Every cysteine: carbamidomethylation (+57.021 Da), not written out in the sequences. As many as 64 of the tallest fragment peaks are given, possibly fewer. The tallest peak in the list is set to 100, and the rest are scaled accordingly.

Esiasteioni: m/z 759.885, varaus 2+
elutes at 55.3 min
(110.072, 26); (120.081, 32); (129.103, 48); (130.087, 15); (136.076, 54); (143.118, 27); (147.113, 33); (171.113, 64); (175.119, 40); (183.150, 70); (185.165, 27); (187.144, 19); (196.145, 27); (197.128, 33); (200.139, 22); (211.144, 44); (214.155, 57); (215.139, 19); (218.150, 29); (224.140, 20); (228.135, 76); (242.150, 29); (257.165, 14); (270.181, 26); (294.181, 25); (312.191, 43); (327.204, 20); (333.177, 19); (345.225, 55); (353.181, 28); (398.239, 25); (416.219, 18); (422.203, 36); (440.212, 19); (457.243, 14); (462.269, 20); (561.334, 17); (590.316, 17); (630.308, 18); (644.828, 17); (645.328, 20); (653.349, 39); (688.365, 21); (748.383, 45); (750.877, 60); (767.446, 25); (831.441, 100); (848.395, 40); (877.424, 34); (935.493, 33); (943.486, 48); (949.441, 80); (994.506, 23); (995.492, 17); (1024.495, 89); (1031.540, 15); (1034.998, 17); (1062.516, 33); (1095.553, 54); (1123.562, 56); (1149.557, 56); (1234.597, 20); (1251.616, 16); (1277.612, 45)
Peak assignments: y1 175.119 | a2 214.155 | b2-H2O 224.140 | b2 242.150 | y3 345.225 | b3-NH3 353.181 | b4-NH3 440.212 | b4 457.243 | y11-H2O²⁺ 630.308 | y6 688.365 | parent-H2O²⁺ 750.877 | y7 848.395 | y8 949.441 | y10 1149.557 | y11 1277.612
Match: QIQSLTCEVDGLR
Estimated confidence: firm, 99%
PTMs: only the fixed ones
Elemental formula: C62H107N19O23S
Calculated monoisotopic mass: 1517.7508 Da
Explained intensity: 26%
Bond coverage: 8 of 12
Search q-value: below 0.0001
Neutral mass: 1517.755 Da

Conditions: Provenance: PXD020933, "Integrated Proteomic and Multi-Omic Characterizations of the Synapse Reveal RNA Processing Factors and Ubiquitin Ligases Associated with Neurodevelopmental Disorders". Species in the dataset: Homo sapiens and Mus musculus. Experimental condition: strain: hiPSC-derived induced neurons; material: induced neurons; time: 3 weeks; extract: postsynaptic density fraction. Protease: trypsin. The instrument in this experiment was Q Exactive; ions were fragmented by HCD.